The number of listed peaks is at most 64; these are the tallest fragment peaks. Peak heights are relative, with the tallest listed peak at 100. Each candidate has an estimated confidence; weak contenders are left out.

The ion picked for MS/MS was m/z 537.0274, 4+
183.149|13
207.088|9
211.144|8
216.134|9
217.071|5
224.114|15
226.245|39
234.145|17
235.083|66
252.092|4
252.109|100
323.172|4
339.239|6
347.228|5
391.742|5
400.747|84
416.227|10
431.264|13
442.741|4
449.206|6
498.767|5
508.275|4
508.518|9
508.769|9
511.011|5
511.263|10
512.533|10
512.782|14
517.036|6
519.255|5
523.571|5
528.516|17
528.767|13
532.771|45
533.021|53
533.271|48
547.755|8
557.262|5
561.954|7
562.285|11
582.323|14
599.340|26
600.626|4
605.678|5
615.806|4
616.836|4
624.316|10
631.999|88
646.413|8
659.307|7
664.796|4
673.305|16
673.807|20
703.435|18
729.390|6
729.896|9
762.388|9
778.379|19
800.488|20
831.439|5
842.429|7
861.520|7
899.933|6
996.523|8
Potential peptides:
1) NHPIKPQS(ph)PEHPGSVILSK: firm
Formula: C92H150N27O30P
Calculated mass: 2144.0780 Da
Intensity explained: 77%
Cleavages seen: 10 of 18
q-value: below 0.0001
Residues the ladder does not order: P3-I4, P6-S8, P9-H11, S14-I16, S18-K19
Matched peaks:
183.149|13 <internal PI-CO>
207.088|9 <?>
211.144|8 <internal PI>
216.134|9 <y2-H2O>
217.071|5 <?>
224.114|15 <a2>
226.245|39 <?>
234.145|17 <y2>
235.083|66 <b2-NH3>
252.092|4 <?>
252.109|100 <b2>
323.172|4 <?>
339.239|6 <internal PIK>
347.228|5 <y3>
391.742|5 <y8-H2O++>
400.747|84 <y8++>
416.227|10 <?>
431.264|13 <?>
442.741|4 <b8-H3PO4++>
449.206|6 <b11+++>
498.767|5 <?>
508.275|4 <?>
508.518|9 <y18++++>
508.769|9 <y18++++ iso1>
511.011|5 <?>
511.263|10 <?>
512.533|10 <parent-H3PO4++++>
512.782|14 <parent-H3PO4++++ iso1>
517.036|6 <?>
519.255|5 <y14+++>
523.571|5 <?>
528.516|17 <?>
528.767|13 <?>
532.771|45 <parent-NH3++++>
533.021|53 <parent-NH3++++ iso1>
533.271|48 <parent-NH3++++ iso2>
547.755|8 <?>
557.262|5 <?>
561.954|7 <y15+++>
562.285|11 <y15+++ iso1>
582.323|14 <y11++>
599.340|26 <?>
600.626|4 <?>
605.678|5 <?>
615.806|4 <?>
616.836|4 <y12-H3PO4++>
624.316|10 <b11-H3PO4++>
631.999|88 <y17+++>
646.413|8 <y6>
659.307|7 <?>
664.796|4 <b11-NH3++>
673.305|16 <b11++>
673.807|20 <b11++ iso1>
703.435|18 <y7>
729.390|6 <y14-H3PO4++>
729.896|9 <y14-H3PO4++ iso1>
762.388|9 <?>
778.379|19 <y14++>
800.488|20 <y8>
831.439|5 <?>
842.429|7 <y15++>
861.520|7 <?>
899.933|6 <b16++>
996.523|8 <?>

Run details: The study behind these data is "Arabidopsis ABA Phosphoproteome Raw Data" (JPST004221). Sample source (organism): Arabidopsis thaliana. The study tracks how the Arabidopsis phosphoproteome responds to abscisic acid over time in shoots and roots. Two-week-old wild-type Col-0 seedlings were treated with 50 µM ABA for 0, 15, 30 and 90 min, with three independent biological replicates per condition. The sample: strain: Col-0; genotype: wild type; material: root; treatment: abscisic acid (ABA); dose: 50 µM; time: 0 min; extract: phosphopeptide enrichment (HAMMOC). Digest: trypsin. MS2 spectra: HCD, acquired on Q Exactive.